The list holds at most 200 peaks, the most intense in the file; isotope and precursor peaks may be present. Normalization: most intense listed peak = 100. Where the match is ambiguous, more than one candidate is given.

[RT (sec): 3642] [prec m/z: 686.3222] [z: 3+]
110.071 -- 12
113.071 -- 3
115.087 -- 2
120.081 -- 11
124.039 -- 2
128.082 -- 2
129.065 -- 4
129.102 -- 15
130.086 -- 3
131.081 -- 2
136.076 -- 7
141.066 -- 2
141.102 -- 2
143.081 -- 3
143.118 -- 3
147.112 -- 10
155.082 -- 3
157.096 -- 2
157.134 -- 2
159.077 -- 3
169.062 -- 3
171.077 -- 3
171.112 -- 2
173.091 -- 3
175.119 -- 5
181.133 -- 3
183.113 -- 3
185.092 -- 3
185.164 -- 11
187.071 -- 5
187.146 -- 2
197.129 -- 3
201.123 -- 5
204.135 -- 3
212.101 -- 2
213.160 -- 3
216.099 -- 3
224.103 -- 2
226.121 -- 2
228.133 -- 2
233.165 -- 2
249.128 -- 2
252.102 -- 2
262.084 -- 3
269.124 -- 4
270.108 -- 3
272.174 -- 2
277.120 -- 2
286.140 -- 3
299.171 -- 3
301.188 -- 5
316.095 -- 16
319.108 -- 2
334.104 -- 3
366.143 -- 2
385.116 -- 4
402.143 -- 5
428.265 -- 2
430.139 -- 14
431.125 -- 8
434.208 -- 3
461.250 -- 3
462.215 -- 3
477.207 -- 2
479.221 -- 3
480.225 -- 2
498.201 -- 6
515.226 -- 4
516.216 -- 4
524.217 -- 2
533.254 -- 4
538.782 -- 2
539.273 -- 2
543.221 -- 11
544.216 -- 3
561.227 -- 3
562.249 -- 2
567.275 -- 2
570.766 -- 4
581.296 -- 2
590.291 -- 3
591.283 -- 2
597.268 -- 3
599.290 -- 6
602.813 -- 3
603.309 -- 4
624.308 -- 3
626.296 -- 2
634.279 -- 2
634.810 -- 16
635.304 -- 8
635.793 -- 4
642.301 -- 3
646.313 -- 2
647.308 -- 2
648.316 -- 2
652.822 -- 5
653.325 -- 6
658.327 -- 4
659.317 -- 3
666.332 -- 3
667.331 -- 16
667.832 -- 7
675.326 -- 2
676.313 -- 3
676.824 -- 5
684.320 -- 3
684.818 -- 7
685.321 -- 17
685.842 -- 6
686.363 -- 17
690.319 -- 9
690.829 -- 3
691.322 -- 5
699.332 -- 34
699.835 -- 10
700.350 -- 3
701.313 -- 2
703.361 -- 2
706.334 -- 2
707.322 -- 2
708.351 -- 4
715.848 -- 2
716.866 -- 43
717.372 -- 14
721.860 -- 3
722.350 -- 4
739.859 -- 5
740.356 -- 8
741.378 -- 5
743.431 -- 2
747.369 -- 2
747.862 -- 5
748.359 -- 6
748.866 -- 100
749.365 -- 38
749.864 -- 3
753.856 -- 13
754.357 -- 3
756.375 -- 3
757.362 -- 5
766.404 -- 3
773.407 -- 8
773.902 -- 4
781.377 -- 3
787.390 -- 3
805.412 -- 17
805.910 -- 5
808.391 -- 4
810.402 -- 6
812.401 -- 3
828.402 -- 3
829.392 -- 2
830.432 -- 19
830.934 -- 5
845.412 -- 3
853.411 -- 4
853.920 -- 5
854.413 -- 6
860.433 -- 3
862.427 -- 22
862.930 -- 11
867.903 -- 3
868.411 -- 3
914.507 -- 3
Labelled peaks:
147.112,y1 +K
204.135,y2 +G
461.250,y8²⁺
599.290,y10²⁺ +M(ox)E
634.810,y11²⁺ +A
699.332,y12²⁺ +E
748.866,y13²⁺ +V
805.412,y14²⁺ +I
862.427,y15²⁺ +N
187.071,b2 +EG
334.104,b3 +M(ox)
561.227,b5 +NI
129.102,y1-H2O
130.086,y1-NH3
590.291,y10-H2O²⁺
602.813,y11-CH4SO²⁺
626.296,y11-NH3²⁺
667.331,y12-CH4SO²⁺
690.319,y12-H2O²⁺
716.866,y13-CH4SO²⁺
739.859,y13-H2O²⁺
740.356,y13-NH3²⁺
773.407,y14-CH4SO²⁺
830.432,y15-CH4SO²⁺
853.411,y15-H2O²⁺
853.920,y15-NH3²⁺
169.062,b2-H2O
270.108,b3-CH4SO
316.095,b3-H2O
430.139,b4-H2O
431.125,b4-NH3
543.221,b5-H2O
159.077,a2
185.164,internal-IV-CO
213.160,internal-IV
228.133,internal-NI
262.084,internal-M(ox)N
319.108,internal-GM(ox)N
120.081,imm. F
603.309,y11-CH4SO²⁺ 13C
667.832,y12-CH4SO²⁺ 13C
699.835,y12²⁺ 13C
717.372,y13-CH4SO²⁺ 13C
749.365,y13²⁺ 13C
749.864,y13²⁺ 13C2
773.902,y14-CH4SO²⁺ 13C
805.910,y14²⁺ 13C
830.934,y15-CH4SO²⁺ 13C
862.930,y15²⁺ 13C
Sequence: EGM(ox)NIVEAM(ox)ERFGSRNGK
Estimated probability: 0.99
Elemental formula: C83H137N27O30S2
Monoisotopic mass: 2055.9466 Da
Precursor error: -0.9 ppm
Intensity explained: 57%
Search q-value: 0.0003
Residues whose order the peaks leave open: E1-G2, M9-E10, R11-N16

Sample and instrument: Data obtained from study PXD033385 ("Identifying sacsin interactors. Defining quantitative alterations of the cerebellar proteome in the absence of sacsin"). The study's record names Homo sapiens and Mus musculus. Experimental condition: strain: C57BL/6; material: cerebellum; genotype: wild type; extract: whole tissue lysate (8 M urea); method: Orbitrap Exploris 480. Digest: trypsin. Fragmentation: HCD.